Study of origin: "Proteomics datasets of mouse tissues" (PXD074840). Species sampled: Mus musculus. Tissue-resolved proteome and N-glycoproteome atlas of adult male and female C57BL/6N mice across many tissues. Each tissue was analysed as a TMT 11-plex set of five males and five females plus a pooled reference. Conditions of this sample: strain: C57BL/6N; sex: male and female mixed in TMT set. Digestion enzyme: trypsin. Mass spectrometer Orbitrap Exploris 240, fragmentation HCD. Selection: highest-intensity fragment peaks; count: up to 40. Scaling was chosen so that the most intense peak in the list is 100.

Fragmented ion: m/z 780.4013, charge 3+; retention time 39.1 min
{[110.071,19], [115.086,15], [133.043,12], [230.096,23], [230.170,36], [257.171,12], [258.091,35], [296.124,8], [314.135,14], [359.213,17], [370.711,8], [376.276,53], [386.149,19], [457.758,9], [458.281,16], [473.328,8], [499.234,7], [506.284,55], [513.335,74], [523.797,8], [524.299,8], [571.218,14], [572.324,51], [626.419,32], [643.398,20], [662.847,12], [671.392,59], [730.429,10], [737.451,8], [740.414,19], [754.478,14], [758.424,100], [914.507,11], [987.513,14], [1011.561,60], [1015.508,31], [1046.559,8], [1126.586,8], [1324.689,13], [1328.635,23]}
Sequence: (+229.16)-EVNVSPC(+57.02)PTDPC(+57.02)QLHK(+229.16) [99%]
Calculated mass: 2338.1815 Da
Precursor mass error: +0.2 ppm
Share of listed intensity explained: 94%
Bond coverage: 13 of 15
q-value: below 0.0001
Protein match: NPC intracellular cholesterol transporter 2 (Npc2, Q9Z0J0)
Taxon: Mus musculus
Precursor neutral mass: 2338.182 Da
Peak annotations:
758.424 b5
513.335 y2
1011.561 y6
671.392 b4
506.284 y6^2
376.276 y1
572.324 b3
230.170 whole tag
258.091 int PC(+57.02)
626.419 y3
1015.508 b7
230.096 int PC(+57.02)-CO
1328.635 b10
643.398 a4
110.071 imm. H
740.414 b5-H2O
386.149 int PC(+57.02)Q
359.213 b1
458.281 b2
987.513 a7
571.218 int PC(+57.02)PTD
314.135 int PTD
754.478 y4
1324.689 y9
257.171 y2^2
662.847 y9^2
133.043 imm. C(cam)
914.507 y5
730.429 a5
457.758 y5^2
737.451 y4-NH3
1126.586 y7
296.124 int PTD-H2O
499.234 int PC(+57.02)QL